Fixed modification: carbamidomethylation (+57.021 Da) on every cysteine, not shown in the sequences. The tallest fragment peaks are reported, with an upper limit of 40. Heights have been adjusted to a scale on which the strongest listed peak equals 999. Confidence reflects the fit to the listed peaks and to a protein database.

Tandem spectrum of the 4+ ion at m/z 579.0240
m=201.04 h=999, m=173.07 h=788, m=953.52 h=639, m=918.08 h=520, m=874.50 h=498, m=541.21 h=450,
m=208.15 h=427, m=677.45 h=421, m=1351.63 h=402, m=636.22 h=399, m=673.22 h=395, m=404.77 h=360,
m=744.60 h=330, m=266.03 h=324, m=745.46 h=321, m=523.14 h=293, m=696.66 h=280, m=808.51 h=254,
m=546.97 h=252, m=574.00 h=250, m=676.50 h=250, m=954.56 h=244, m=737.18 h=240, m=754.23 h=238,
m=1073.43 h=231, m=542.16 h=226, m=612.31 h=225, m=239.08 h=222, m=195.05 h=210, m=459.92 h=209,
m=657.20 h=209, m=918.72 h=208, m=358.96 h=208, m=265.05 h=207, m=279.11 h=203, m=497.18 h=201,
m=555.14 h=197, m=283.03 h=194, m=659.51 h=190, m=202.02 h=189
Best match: AK[Label:13C(6)15N(2)]AEASSGDHPTDTEMK[Label:13C(6)15N(2)]EEQK[Label:13C(6)15N(2)]
Conf.: very strong
Competing matches: -
Elemental formula: C74[13C]18H149N21[15N]6O39S
Theoretical neutral mass: 2312.0653 Da
Intensity explained: 50%
Cleavages seen: 11 of 20
Protein match: Peptidyl-prolyl cis-trans isomerase FKBP4 (FKBP4, Q02790)
Precursor neutral mass: 2312.067 Da
Residues the ladder does not order: A1-K2, S7-H10, P11-T14, Q20-K21
Marked peaks: 208.15 b2; 265.05 y2-H2O; 279.11 b3; 283.03 y2; 404.77 y6^2+; 459.92 b14^3+; 523.14 y4-H2O; 541.21 y4; 612.31 y16^3+; 636.22 y17^3+ or b7-NH3; 659.51 y5-H2O; 676.50 y11^2+; 677.45 y5; 744.60 y12^2+ or b15-H2O^2+; 808.51 y6; 874.50 y15^2+; 918.08 y16^2+; 953.52 y17^2+; 1351.63 y11

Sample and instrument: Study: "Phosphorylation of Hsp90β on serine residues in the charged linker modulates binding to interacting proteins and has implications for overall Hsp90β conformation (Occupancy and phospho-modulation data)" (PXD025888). The sample was obtained from Homo sapiens. Run on Orbitrap Fusion. Low-resolution MS/MS; allow 0.5 m/z on fragment masses.